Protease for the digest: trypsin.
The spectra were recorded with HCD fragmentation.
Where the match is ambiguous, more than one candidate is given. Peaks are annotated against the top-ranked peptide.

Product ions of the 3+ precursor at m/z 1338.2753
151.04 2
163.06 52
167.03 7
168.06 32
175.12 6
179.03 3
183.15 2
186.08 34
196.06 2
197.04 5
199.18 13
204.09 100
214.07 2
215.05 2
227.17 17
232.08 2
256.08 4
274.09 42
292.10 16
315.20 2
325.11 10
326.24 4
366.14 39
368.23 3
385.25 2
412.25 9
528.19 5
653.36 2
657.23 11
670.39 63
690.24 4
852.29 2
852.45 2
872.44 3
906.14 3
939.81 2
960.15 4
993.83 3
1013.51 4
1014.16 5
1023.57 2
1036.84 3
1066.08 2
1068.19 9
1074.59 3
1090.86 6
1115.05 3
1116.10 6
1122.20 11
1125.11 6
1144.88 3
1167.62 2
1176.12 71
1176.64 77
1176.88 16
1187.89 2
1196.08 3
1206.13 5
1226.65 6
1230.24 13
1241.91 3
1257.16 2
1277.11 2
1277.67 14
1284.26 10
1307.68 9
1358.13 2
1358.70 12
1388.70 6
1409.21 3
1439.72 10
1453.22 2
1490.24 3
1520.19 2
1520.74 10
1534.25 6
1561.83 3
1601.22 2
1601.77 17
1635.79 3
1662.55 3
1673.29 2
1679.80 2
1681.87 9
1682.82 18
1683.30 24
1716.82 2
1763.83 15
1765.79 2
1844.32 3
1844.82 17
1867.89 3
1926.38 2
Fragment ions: 168.06 (oxonium HexNAc-2H2O), 175.12 (y1), 186.08 (oxonium HexNAc-H2O), 199.18 (a2), 204.09 (oxonium HexNAc), 227.17 (b2), 326.24 (b3), 366.14 (oxonium HexHexNAc), 368.23 (y3-NH3), 385.25 (y3), 528.19 (oxonium Hex2HexNAc), 653.36 (y6-NH3), 670.39 (y6), 872.44 (y8), 906.14 (Y3+++), 960.15 (Y4+++), 1014.16 (Y5+++), 1074.59 (Y0++), 1176.12 (Y1++), 1277.67 (Y2++), 1358.70 (Y3++), 1439.72 (Y4++), 1520.74 (Y5++)
Suggested sequence: IIVPLNNRENISDPTSPLR plus an N-glycan near 1865 Da; its composition is open
Est. probability: 0.90
Measured neutral mass: 4011.804 Da